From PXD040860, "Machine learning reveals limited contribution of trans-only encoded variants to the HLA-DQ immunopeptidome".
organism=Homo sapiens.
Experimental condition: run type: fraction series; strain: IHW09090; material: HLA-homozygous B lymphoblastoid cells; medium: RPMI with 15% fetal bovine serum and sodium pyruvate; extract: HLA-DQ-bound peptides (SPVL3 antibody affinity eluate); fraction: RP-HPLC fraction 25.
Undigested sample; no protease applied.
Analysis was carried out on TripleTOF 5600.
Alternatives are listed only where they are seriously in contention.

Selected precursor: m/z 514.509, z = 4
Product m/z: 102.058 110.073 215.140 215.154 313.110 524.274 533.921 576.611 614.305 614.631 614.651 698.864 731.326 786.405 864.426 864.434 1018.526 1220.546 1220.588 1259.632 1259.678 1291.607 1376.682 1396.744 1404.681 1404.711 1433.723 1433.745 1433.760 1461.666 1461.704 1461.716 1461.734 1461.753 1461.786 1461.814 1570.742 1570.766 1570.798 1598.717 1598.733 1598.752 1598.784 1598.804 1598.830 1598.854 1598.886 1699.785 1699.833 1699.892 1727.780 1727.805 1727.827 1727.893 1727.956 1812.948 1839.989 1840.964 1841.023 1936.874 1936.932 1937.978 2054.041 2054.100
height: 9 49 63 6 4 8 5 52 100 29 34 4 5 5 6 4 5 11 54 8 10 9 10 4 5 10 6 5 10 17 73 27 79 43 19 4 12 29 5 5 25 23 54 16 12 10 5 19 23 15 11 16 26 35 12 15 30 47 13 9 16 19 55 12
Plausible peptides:
#1 SDNSFRRELDALGHELPV [probable, 85%]
PTMs: none | Elemental formula: C88H139N27O30 | Calculated monoisotopic mass: 2054.0181 Da | Bonds covered: 8 of 17 | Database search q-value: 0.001 | Protein: BH3-interacting domain death agonist (BID, P55957) | Location: 29-46 | Taxon: Homo sapiens
Peak assignments:
immonium E	102.06
immonium H	110.07
y2	215.14
b15+++	576.61
b16+++	614.31
b16+++ isotope	614.63
b15++	864.43
b10	1220.55
b11	1291.61
a12	1376.68
b12	1404.68
a13	1433.72
b13	1461.70
a14	1570.77
b14	1598.75
a15	1699.83
b15	1727.81
b16	1840.96
b17	1937.98